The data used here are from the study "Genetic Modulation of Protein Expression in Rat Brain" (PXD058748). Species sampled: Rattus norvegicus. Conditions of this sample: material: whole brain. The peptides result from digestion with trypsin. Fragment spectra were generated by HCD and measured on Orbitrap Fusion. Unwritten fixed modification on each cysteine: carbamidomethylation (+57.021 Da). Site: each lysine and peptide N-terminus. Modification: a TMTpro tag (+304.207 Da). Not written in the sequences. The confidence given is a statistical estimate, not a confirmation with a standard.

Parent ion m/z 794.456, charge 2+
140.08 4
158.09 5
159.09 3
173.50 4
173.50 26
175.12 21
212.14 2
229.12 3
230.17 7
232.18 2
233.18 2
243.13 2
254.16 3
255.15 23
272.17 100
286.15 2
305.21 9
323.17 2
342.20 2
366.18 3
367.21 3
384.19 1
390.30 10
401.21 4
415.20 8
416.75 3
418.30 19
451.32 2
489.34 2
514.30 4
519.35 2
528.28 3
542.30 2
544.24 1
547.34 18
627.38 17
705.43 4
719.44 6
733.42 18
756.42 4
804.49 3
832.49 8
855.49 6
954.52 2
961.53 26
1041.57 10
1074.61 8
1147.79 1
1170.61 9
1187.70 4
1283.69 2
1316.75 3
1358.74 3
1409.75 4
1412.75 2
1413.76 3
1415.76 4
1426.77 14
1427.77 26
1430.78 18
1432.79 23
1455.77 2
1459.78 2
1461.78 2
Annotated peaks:
m/z 175.12: y1
m/z 272.17: y2
m/z 401.21: y3
m/z 514.30: y4
m/z 627.38: y5
m/z 756.42: y6
m/z 855.49: y7
m/z 1041.57: y8
m/z 1170.61: y9
m/z 418.30: b1
m/z 547.34: b2
m/z 733.42: b3
m/z 832.49: b4
m/z 961.53: b5
m/z 1074.61: b6
m/z 1187.70: b7
m/z 1316.75: b8
m/z 158.09: y1-NH3
m/z 254.16: y2-H2O
m/z 255.15: y2-NH3
m/z 384.19: y3-NH3
m/z 390.30: a1
m/z 519.35: a2
m/z 705.43: a3
m/z 804.49: a4
m/z 229.12: int. VE
m/z 243.13: int. EI
m/z 286.15: int. WV
m/z 342.20: int. VEI
m/z 415.20: int. EWV
m/z 528.28: int. WVEI
m/z 544.24: int. EWVE
m/z 159.09: W immonium
m/z 305.21: intact tag
Ranking: {"LEWVEIIEPR": "confident"}
Elemental formula: C68[13C]7H119N15[15N]2O20
Monoisotopic mass: 1586.8993 Da
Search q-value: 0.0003
Taxon: Rattus norvegicus
Observed mass: 1586.897 Da